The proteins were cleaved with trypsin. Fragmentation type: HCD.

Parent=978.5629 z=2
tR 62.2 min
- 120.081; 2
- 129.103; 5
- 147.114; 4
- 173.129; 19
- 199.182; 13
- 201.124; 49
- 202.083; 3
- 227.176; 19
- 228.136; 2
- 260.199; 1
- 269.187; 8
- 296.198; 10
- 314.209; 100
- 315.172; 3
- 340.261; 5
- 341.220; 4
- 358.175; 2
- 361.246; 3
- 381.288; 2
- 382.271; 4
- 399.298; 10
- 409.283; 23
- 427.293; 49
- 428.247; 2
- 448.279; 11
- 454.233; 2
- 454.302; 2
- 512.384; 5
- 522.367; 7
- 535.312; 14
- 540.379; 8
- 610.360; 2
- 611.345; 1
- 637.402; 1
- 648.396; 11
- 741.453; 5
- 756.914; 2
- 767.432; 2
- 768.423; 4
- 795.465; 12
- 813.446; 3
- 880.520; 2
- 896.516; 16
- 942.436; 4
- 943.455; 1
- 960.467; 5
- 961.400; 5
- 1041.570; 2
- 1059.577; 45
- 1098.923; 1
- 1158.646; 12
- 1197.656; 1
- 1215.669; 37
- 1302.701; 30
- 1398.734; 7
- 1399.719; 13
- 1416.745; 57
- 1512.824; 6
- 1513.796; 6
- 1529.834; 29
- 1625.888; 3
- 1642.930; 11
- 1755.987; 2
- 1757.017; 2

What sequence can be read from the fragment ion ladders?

The precursor's neutral mass is 1955.111 Da, given m/z 978.5629 and charge 2+.

y-ion ladder, read starting at the C-terminus, from H2O plus a proton (19.018):
y1 147.114: +128.096 = K
y2 260.199: +113.085 = L/I
y3 361.246: +101.047 = T
y4 448.279: +87.033 = S
y5 535.312: +87.033 = S
y6 648.396: +113.084 = L/I
y7 795.465: +147.069 = F
y8 896.516: +101.051 = T
y9 1059.577: +163.061 = Y
y10 1158.646: +99.069 = V
y11 1215.669: +57.023 = G
y12 1302.701: +87.032 = S
y13 1416.745: +114.044 = N
y14 1529.834: +113.089 = L/I
y16 1755.987: +226.153 = maybe L/I + L/I
Interval from the last y ion to the full peptide (MH+): 200.13 = possibly L/I + S, or T + V

With a proton (1.007) as the starting point, the b ladder from the N-terminus reads:
b2 201.124: +200.117 = possibly L/I + S, or T + V
b3 314.209: +113.085 = L/I
b4 427.293: +113.084 = L/I
b5 540.379: +113.086 = L/I
b7 741.453: +201.074 = possibly N + S

What the steps support is [gap 200.117]LLLNSGVYTFLSSTLK; they leave the rest open. Each L may be isoleucine.

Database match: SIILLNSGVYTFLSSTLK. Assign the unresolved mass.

- SI: calculated 200.116, observed 200.117
The peptide's calculated mass is 1955.098 Da.

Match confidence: 0.99
Labelled peaks: immonium F (120.081) | y1-H2O (129.103) | y1 (147.114) | a2 (173.129) | int II-CO (199.182) | b2 (201.124) | int NS (202.083) | int II (227.176) | int LN (228.136) | y2 (260.199) | b3-H2O (296.198) | b3 (314.209) | int IIL (340.261) | int LLN (341.220) | int NSGV (358.175) | y3 (361.246) | a4 (399.298) | b4-H2O (409.283) | b4 (427.293) | y4 (448.279) | int ILLN (454.302) | a5 (512.384) | b5-H2O (522.367) | y5 (535.312) | b5 (540.379) | b6-NH3 (637.402) | y6 (648.396) | b7 (741.453) | y7 (795.465) | y15-NH3++ (813.446) | b9-NH3 (880.520) | y8 (896.516) | y9-H2O (1041.570) | y9 (1059.577) | y10 (1158.646) | y11-H2O (1197.656) | y11 (1215.669) | y12 (1302.701) | y13-H2O (1398.734) | y13-NH3 (1399.719) | y13 (1416.745) | y14 (1529.834) | y15-NH3 (1625.888) | y16 (1755.987)